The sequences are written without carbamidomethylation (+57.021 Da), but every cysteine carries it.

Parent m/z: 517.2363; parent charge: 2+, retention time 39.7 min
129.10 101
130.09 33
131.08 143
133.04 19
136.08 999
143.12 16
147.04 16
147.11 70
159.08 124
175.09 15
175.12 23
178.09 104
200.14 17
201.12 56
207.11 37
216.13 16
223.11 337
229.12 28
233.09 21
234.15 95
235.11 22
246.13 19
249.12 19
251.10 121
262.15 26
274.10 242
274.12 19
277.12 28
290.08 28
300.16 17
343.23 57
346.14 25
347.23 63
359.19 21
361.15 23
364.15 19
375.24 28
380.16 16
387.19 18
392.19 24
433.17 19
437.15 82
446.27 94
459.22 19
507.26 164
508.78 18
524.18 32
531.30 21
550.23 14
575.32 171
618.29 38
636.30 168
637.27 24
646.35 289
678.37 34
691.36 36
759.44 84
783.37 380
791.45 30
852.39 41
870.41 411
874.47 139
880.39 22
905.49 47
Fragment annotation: immonium Y = 136.08; y7 = 870.41; y6 = 783.37; a2 = 223.11; y5 = 636.30; y4 = 507.26; b2 = 251.10; y1-H2O = 129.10; y2 = 234.15; internal FEC = 437.15; y1 = 147.11; y3 = 347.23; internal LS = 201.12; y7-H2O = 852.39; y5-H2O = 618.29; internal SF-CO = 207.11; y1-NH3 = 130.09; internal SFEC = 524.18; internal EC = 290.08; internal FE = 277.12; internal SFE-H2O = 346.14; y6 2+ = 392.19; internal CLS = 361.15; internal SF = 235.11; b2-H2O = 233.09; immonium C(cam) = 133.04; internal CL = 274.12; internal SFE = 364.15; internal CL-CO = 246.13; internal FE-CO = 249.12; y2-H2O = 216.13; b3-H2O = 380.16; internal FECL = 550.23
Rank 1: YSFECLSK
Posterior probability: 0.99
Precursor error: -0.6 ppm
Bond coverage: 7 of 7
Precursor neutral mass: 1032.458 Da
Residues whose order the peaks leave open: none

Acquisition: The study covers Sulfurospirillum multivorans and Sulfurospirillum cavolei NBRC 109482. Sample details: material: cells; extract: crude extract, short SDS gel cleanup. The sample was digested using trypsin. Instrument = Orbitrap Fusion; fragmentation = HCD.